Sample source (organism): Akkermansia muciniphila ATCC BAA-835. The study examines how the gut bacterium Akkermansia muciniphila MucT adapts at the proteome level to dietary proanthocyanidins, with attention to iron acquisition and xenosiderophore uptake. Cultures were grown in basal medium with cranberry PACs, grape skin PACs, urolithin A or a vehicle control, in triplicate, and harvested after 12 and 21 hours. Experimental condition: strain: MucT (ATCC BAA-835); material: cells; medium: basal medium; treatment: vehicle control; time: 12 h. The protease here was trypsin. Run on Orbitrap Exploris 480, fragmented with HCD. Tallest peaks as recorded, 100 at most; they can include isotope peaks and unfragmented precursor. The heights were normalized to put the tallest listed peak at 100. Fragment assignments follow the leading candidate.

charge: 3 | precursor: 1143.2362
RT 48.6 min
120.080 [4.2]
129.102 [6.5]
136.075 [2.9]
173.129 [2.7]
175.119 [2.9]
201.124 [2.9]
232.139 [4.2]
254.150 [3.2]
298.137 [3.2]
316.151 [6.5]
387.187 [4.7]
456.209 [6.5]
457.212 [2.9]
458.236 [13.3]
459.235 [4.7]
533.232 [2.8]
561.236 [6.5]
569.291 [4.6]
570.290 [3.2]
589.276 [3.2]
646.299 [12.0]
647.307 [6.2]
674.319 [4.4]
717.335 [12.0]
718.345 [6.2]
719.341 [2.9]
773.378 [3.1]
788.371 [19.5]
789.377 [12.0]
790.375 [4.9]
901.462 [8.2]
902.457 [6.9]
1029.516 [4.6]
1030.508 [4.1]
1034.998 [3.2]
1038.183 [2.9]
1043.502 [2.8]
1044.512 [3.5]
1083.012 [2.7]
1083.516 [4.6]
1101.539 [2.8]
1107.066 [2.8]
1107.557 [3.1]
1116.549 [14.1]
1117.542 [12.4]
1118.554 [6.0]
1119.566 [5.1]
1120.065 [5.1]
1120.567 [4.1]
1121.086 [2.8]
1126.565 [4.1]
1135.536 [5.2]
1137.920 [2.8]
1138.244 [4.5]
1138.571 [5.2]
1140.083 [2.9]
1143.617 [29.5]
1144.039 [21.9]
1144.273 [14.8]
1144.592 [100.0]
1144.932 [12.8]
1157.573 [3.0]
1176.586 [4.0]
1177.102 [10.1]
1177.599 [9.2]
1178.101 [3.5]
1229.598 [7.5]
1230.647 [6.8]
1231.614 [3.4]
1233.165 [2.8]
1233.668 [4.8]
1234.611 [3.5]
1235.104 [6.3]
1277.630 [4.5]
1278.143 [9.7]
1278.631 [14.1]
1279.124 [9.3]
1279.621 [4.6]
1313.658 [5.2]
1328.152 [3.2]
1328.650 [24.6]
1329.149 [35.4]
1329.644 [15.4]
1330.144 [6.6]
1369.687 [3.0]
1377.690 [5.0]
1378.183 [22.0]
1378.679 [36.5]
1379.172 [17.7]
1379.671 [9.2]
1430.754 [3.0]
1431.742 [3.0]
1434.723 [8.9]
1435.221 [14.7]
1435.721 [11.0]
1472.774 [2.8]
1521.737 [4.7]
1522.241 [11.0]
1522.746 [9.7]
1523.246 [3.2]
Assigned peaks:
175.12: y1
232.14: y2
458.24: y4
589.28: y5
646.30: y6
717.34: y7
788.37: y8
901.46: y9
1029.52: y10
1116.55: y11
1277.63: y24^2
1328.15: y25^2
1377.69: y26^2
1038.18: y29^3
201.12: b2
316.15: b3
387.19: b4
561.24: b5
674.32: b6
773.38: b7
1043.50: b19^2
298.14: b3-H2O
173.13: a2
459.24: y4 iso1
647.31: y6 iso1
789.38: y8 iso1
790.38: y8 iso2
Candidate sequences:
1. LSDAC(+71.04)IVTSDNPRSEEPLSIISQIAAGMPEGR | 90%
Mods: propionamide on C5
Elemental formula: C143H239N41O52S2
Monoisotopic mass: 3426.6759 Da
Intensity explained: 21%
Bonds covered: 18 of 31
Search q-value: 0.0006
Protein match: UDP-N-acetylmuramoyl-L-alanyl-D-glutamate--2,6-diaminopimelate ligase (murE, B2UPL3)
Protein positions: 405-436
Observed mass: 3426.687 Da
Residues the ladder does not order: L1-S2, S9-S19, P29-E30